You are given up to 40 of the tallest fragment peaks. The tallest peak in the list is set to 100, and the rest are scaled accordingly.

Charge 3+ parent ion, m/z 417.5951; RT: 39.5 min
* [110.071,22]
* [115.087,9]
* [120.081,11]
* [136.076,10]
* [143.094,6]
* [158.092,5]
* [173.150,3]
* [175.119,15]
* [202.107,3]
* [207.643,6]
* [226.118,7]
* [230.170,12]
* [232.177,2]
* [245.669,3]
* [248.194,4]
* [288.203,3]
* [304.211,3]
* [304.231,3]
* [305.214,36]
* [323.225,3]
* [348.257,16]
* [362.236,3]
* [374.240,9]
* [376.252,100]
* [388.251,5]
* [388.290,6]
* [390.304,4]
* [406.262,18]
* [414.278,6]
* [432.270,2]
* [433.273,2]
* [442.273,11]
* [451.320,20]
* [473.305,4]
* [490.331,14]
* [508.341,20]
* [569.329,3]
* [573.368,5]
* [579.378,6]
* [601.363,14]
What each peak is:
451.320: y1
508.341: y2
579.378: y3
376.252: b1
473.305: b2
601.363: b3
490.331: y2-H2O
348.257: a1
573.368: a3
226.118: internal PQ
305.214: intact tag
Suggested sequence: [+304.2071]-APQAAGK[+304.2071]
Posterior probability: 99%
Modifications: a TMTpro tag on the N-terminus and a TMTpro tag on K7
Calculated monoisotopic mass: 1249.7640 Da
Precursor mass error: -0.4 ppm
Bond coverage: 6 of 6
Observed mass: 1249.763 Da
Order not shown by the fragments: none

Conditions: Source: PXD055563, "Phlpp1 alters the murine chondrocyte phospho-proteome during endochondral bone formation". Species: Mus musculus. Recorded for this sample: material: chondrocytes; extract: total protein (unenriched); fraction: 08. Proteins were proteolysed with trypsin. MS/MS acquired on Orbitrap Fusion Lumos.